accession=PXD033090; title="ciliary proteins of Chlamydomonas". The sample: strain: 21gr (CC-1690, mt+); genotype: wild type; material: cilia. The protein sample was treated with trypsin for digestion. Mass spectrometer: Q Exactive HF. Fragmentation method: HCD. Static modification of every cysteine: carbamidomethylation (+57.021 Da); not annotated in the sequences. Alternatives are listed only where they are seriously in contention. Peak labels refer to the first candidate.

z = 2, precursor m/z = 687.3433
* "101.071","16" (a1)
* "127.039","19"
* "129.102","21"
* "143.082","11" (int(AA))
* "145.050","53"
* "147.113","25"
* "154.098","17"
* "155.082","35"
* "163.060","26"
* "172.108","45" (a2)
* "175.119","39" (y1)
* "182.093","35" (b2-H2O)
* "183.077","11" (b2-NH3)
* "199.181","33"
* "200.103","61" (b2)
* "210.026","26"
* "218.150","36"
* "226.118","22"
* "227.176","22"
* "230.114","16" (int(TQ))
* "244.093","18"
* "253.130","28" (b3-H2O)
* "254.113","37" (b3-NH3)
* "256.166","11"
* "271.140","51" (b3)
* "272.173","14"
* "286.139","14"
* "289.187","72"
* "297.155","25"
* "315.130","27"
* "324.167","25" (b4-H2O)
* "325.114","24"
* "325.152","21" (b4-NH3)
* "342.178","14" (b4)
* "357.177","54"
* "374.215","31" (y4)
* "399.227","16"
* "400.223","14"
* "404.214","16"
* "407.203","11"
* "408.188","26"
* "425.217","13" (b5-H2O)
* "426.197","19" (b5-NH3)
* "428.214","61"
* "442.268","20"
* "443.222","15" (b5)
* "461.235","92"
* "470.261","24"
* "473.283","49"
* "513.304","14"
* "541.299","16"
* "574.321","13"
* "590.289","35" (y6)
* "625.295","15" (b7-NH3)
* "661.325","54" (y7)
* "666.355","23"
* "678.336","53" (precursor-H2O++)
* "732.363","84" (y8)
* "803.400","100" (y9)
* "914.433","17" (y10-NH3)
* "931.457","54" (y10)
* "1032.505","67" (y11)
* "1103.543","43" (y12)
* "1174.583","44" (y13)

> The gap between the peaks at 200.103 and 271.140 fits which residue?
Gap: 71.037 | Match: alanine (A) | Residue mass: 71.037

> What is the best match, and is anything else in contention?
* QAAATQAAASEGAAR 99%

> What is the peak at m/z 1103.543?
m/z 1103.543 represents y12, namely the last 12 residues (ATQAAASEGAAR), charge 1+.

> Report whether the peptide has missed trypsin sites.
No, none.